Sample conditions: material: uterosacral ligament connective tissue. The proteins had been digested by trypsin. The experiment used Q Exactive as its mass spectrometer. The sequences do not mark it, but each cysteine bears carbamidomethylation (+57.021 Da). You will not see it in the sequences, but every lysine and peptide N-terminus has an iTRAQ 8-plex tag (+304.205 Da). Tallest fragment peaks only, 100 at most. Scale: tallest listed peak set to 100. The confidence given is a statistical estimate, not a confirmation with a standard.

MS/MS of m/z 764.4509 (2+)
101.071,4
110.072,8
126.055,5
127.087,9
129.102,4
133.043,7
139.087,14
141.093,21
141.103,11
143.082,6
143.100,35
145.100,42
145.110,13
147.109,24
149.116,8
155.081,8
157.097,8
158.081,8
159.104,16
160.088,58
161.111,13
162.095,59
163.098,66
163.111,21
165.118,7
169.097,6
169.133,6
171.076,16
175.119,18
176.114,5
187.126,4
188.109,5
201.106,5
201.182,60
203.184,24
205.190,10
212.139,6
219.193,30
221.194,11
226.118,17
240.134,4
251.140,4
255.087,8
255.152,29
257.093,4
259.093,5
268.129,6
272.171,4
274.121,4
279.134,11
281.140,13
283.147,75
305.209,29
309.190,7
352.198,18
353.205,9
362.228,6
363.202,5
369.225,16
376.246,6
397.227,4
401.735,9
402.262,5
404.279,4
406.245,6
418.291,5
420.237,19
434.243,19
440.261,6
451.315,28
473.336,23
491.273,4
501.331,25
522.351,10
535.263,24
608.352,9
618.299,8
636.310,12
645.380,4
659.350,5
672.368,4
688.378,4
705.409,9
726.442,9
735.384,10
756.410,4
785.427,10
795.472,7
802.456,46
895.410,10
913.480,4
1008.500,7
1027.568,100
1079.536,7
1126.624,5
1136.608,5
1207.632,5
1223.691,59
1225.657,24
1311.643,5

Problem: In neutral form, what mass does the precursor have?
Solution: 1526.887 Da, obtained as 2 × (m/z − 1.00728).

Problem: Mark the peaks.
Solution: 101.071 -> immonium Q | 175.119 -> y1+ | 240.134 -> int. PAA | 272.171 -> y2+ | 352.198 -> y3-NH3+ | 353.205 -> y7++ | 363.202 -> int. PPPA | 369.225 -> y3+ | 401.735 -> y8++ | 402.262 -> b1+ | 434.243 -> int. PPPAA | 440.261 -> y4+ | 473.336 -> a2+ | 501.331 -> b2+ | 608.352 -> y6+ | 688.378 -> y7-NH3+ | 705.409 -> y7+ | 726.442 -> b4+ | 785.427 -> y8-NH3+ | 802.456 -> y8+ | 913.480 -> y9-NH3+ | 1027.568 -> y10+ | 1126.624 -> y11+

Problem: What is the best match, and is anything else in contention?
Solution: PVPQPPPAAPPR, probability 99%